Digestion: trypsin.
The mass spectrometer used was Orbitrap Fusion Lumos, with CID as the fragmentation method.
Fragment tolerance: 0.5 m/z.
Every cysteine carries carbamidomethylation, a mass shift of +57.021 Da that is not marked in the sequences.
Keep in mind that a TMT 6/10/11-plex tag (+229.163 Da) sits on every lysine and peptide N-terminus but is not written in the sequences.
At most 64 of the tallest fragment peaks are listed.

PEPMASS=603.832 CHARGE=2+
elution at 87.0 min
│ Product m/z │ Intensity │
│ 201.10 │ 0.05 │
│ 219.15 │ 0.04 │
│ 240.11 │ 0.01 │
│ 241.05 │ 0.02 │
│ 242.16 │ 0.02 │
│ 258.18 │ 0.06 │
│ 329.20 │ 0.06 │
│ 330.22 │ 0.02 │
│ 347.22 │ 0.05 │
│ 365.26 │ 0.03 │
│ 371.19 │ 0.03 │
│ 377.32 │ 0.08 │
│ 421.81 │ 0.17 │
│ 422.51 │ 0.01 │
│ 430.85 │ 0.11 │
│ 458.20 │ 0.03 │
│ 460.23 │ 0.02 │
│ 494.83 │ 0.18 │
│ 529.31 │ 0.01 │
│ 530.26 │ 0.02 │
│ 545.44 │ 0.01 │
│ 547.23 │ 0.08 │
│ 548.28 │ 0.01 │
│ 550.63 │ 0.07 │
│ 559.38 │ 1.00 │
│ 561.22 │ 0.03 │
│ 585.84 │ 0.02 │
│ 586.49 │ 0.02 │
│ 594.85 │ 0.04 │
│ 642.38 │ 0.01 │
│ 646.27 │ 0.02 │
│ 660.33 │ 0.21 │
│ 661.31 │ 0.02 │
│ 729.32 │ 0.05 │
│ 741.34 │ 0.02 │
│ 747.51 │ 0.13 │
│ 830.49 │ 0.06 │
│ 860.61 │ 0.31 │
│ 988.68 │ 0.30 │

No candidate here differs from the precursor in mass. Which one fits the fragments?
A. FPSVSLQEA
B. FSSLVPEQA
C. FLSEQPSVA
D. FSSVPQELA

Choice A (FPSVSLQEA). The number of matched b and y ions is 12 for A, 4 for B, 2 for C and 4 for D.

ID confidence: very strong
Fragment matches: b6 860.61; b7 988.68; b4 660.33; b5 747.51; y5 547.23; b1 377.32; y3-18 329.20; y8 830.49; y2-18 201.10; y3 347.22; precursor-18^2 594.85; y2 219.15; b4 M+1 661.31; y4 460.23; y5 M+1 548.28; y5-18 529.31